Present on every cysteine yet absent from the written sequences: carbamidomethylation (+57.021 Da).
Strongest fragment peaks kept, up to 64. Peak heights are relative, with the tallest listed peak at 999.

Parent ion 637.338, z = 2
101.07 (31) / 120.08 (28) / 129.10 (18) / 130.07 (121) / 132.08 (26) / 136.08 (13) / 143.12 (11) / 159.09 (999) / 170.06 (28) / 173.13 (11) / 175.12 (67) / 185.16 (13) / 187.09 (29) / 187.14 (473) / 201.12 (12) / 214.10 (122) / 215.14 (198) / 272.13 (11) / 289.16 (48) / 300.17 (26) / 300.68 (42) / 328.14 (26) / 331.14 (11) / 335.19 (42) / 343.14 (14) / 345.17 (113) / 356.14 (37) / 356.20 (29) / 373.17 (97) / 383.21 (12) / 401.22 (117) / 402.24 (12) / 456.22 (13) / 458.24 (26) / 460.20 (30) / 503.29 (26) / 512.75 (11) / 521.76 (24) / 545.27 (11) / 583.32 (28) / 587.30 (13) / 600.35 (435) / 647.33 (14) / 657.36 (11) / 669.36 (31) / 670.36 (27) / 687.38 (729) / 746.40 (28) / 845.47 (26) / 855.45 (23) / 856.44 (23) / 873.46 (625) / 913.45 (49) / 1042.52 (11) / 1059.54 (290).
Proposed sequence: TLWWSPTINR
How sure: confident
Molecular formula: C60H88N16O15
Protein: Pre-mRNA-processing-splicing factor 8 (PRPF8, Q6P2Q9)
Species: Homo sapiens
Interpreted peaks:
101.07 (31) [n/a] / 120.08 (28) [n/a] / 129.10 (18) [n/a] / 130.07 (121) [n/a] / 132.08 (26) [n/a] / 136.08 (13) [n/a] / 143.12 (11) [n/a] / 159.09 (999) [imm(W)] / 170.06 (28) [n/a] / 173.13 (11) [n/a] / 175.12 (67) [y(1)+] / 185.16 (13) [n/a] / 187.09 (29) [n/a] / 187.14 (473) [a(2)+] / 201.12 (12) [n/a] / 214.10 (122) [n/a] / 215.14 (198) [b(2)+] / 272.13 (11) [y(2)-NH3+] / 289.16 (48) [y(2)+] / 300.17 (26) [internal LW] / 300.68 (42) [y(5)++] / 328.14 (26) [n/a] / 331.14 (11) [n/a] / 335.19 (42) [y(6)-H2O++] / 343.14 (14) [n/a] / 345.17 (113) [internal WW-CO] / 356.14 (37) [n/a] / 356.20 (29) [n/a] / 373.17 (97) [internal WW] / 383.21 (12) [b(3)-H2O+] / 401.22 (117) [b(3)+] / 402.24 (12) [y(3)+] / 456.22 (13) [n/a] / 458.24 (26) [n/a] / 460.20 (30) [internal WWS] / 503.29 (26) [y(4)+] / 512.75 (11) [n/a] / 521.76 (24) [y(8)-NH3++] / 545.27 (11) [n/a] / 583.32 (28) [y(5)-NH3+] / 587.30 (13) [b(4)+] / 600.35 (435) [y(5)+] / 647.33 (14) [n/a] / 657.36 (11) [n/a] / 669.36 (31) [y(6)-H2O+] / 670.36 (27) [y(6)-NH3+] / 687.38 (729) [y(6)+] / 746.40 (28) [n/a] / 845.47 (26) [n/a] / 855.45 (23) [y(7)-H2O+] / 856.44 (23) [y(7)-NH3+] / 873.46 (625) [y(7)+] / 913.45 (49) [n/a] / 1042.52 (11) [y(8)-NH3+] / 1059.54 (290) [y(8)+].

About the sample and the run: The origin of the sample is Homo sapiens. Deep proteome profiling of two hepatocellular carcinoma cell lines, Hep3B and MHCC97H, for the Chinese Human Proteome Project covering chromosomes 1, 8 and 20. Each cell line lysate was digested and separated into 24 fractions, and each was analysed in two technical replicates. Recorded for this sample: run type: fraction series; strain: Hep3B; material: cells; health: hepatocellular carcinoma; method: Q Exactive, data-dependent LC-MS/MS; fraction: fraction 19. MS/MS fragmentation: HCD.